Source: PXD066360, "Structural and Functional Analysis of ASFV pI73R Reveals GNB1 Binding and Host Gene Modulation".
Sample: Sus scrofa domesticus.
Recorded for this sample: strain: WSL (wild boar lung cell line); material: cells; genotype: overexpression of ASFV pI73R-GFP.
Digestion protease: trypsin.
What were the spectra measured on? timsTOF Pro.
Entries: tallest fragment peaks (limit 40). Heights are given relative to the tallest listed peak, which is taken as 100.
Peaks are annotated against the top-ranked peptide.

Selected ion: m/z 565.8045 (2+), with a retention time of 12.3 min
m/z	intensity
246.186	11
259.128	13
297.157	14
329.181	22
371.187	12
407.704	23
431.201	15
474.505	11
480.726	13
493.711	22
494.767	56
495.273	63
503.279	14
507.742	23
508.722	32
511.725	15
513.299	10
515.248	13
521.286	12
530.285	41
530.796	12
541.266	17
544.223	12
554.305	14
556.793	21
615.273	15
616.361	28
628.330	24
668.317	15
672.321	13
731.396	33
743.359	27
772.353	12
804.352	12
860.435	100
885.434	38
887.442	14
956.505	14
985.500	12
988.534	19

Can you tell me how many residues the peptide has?
A total of 11 residues.

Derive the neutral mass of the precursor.
The expression (m/z − 1.00728) × 2 evaluates to 1129.594 Da.

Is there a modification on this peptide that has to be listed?
Nope.

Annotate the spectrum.
246.186,y_2
503.279,y_5
616.361,y_6
731.396,y_7
860.435,y_8
988.534,y_9
494.767,y_9^2
530.285,y_10^2
515.248,b_5
628.330,b_6
743.359,b_7
407.704,b_8^2
885.434,b_9
521.286,y_10-H2O^2
556.793,parent-H2O^2
329.181,internal AKE
495.273,y_9^2 M+1

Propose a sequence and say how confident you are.
1) AAKEDIDAAVK (99%)

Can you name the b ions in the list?
b5, b6, b7, b8 and b9.

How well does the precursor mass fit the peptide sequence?
The theoretical value, m/z 565.8062, yields a relative error of -3.1 ppm.

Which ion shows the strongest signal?
The annotation at m/z 860.435 is y_8, which stands for the last 8 residues (EDIDAAVK), charge 1+.